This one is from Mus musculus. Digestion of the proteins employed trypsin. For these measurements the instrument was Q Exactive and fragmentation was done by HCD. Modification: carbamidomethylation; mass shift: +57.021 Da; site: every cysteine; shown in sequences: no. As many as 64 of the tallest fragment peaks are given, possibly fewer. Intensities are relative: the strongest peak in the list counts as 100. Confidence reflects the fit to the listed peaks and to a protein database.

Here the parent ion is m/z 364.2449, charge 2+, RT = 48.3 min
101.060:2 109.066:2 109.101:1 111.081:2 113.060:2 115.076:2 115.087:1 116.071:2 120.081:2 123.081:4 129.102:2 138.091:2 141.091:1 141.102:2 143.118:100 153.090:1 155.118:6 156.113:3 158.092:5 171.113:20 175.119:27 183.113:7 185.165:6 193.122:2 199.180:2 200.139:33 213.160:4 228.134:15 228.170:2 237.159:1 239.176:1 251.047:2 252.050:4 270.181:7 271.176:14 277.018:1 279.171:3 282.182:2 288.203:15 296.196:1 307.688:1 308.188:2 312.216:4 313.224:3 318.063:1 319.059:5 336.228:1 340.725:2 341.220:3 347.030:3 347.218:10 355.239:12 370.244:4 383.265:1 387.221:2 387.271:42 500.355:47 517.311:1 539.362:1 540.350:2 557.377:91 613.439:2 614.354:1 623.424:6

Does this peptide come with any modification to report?
No.

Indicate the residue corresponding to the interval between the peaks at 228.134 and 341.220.
Gap: 113.086 | Match: leucine or isoleucine (L/I) | Residue mass: 113.084

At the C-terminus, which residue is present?
R (arginine).

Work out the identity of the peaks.
| m/z | ion |
|---|---|
| 175.119 | y1 +R |
| 288.203 | y2 +I |
| 387.271 | y3 +V |
| 500.355 | y4 +L |
| 557.377 | y5 +G |
| 171.113 | b2 +GL |
| 228.134 | b3 +G |
| 341.220 | b4 +L |
| 158.092 | y1-NH3 |
| 271.176 | y2-NH3 |
| 370.244 | y3-NH3 |
| 540.350 | y5-NH3 |
| 143.118 | a2 |
| 200.139 | a3 |
| 313.224 | a4 |
| 355.239 | precursor-H2O 2+ |
| 185.165 | internal LV-CO |
| 213.160 | internal LV |
| 270.181 | internal GLV |
| 383.265 | internal LGLV |

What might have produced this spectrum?
* GLGLVIR (98%)

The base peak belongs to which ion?
Identity of m/z 143.118: a2 - the first 2 residues (GL), charge 1+, minus CO.

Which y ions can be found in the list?
y1, y2, y3, y4 and y5.

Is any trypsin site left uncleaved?
None were missed.

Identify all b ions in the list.
b2, b3 and b4.